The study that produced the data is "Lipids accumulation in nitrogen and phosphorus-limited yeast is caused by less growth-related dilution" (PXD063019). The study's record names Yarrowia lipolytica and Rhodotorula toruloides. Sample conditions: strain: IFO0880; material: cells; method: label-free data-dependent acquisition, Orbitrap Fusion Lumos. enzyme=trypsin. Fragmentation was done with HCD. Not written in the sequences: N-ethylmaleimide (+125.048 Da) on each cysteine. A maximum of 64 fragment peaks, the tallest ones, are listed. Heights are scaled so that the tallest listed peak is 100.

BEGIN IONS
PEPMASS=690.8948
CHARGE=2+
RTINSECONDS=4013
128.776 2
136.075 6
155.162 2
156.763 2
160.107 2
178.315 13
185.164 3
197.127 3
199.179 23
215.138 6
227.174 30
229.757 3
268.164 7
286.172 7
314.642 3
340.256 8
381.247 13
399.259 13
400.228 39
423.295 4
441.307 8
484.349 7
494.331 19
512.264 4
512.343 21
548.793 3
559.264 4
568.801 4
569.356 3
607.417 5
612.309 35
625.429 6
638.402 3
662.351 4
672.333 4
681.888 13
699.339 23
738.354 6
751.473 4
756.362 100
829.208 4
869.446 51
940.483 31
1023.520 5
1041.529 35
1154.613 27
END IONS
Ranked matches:
1. IILTALGSPDPAGR (confidence 0.50)
2. LILTALGSPDPAGR (confidence 0.50)
Neutral mass: 1379.775 Da
What each peak is for the leading candidate:
y4 400.228
y6 612.309
y7 699.339
y8 756.362
y9 869.446
y10 940.483
y11 1041.529
y12 1154.613
b2 227.174
b3 340.256
b4 441.307
b5 512.343
b6 625.429
y8-H2O 738.354
y11-H2O 1023.520
y11-H2O++ 512.264
y12-H2O++ 568.801
b4-H2O 423.295
b5-H2O 494.331
b6-H2O 607.417
b8-H2O 751.473
a2 199.179
a5 484.349
prec-H2O++ 681.888
int LT-H2O 197.127
int LT 215.138
int ILTA 399.259